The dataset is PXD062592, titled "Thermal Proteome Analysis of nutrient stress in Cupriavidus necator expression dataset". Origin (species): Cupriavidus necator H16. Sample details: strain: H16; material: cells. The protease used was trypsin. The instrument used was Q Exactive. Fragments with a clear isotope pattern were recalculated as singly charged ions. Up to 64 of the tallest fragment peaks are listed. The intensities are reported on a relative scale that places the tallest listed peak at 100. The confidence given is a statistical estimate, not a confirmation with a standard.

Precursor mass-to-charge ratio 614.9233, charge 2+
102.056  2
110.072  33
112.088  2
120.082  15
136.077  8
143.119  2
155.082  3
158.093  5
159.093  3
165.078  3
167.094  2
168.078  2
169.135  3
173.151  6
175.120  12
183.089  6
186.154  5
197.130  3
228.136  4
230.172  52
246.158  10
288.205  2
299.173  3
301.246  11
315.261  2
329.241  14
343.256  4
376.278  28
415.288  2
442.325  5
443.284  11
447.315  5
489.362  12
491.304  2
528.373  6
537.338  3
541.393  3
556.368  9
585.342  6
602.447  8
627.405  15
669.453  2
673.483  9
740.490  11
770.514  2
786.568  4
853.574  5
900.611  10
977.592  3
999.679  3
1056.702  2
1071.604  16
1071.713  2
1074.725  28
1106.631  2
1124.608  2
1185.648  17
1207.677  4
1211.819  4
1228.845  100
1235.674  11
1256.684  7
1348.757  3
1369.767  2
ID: (tmt)-VNLALLK(tmt)
Match confidence: 0.99
Chemical formula: C52[13C]8H107N11[15N]2O13
Monoisotopic mass: 1227.8320 Da
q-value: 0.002
Neutral mass: 1227.832 Da
Order taken from the database: none
Assignments: 230.172 is cleaved tag | 299.173 is int. NLA | 301.246 is a1 | 329.241 is b1 | 376.278 is y1 | 415.288 is a2 | 443.284 is b2 | 489.362 is y2 | 528.373 is a3 | 556.368 is b3 | 602.447 is y3 | 627.405 is b4 | 673.483 is y4 | 740.490 is b5 | 786.568 is y5 | 853.574 is b6 | 900.611 is y6 | 1228.845 is parent